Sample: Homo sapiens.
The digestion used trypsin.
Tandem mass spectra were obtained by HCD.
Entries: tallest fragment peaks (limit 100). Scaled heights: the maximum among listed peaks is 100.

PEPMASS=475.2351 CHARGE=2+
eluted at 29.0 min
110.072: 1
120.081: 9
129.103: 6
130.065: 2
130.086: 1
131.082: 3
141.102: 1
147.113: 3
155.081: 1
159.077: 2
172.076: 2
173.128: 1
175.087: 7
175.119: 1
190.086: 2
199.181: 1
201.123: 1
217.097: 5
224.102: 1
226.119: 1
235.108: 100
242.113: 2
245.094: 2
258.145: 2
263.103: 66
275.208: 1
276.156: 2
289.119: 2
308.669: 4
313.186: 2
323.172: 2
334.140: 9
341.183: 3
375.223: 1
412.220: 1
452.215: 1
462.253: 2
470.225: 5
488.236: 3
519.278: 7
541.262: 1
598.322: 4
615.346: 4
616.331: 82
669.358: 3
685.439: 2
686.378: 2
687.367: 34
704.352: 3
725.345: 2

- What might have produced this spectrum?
    DFAPGSVQ[+0.9840]K [confident, 99%]

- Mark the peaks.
  120.081 Imm-F | 129.103 y1-H2O | 130.086 y1-NH3 | 147.113 y1 | 155.081 int(PG) | 224.102 int(PGS-H2O) | 226.119 int(APG) | 235.108 a2 | 242.113 int(PGS) | 245.094 b2-H2O | 258.145 y2-H2O | 263.103 b2 | 276.156 y2 | 308.669 y6++ | 334.140 b3 | 341.183 int(PGSV) | 375.223 y3 | 462.253 y4 | 470.225 int(PGSVQ[+0.9840]) | 519.278 y5 | 598.322 y6-H2O | 616.331 y6 | 669.358 y7-H2O | 687.367 y7

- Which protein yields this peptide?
  Hydroperoxide isomerase ALOXE3 (ALOXE3, Q9BYJ1), residues 44 to 52.

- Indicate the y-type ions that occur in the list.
  y1, y2, y3, y4, y5, y6 and y7.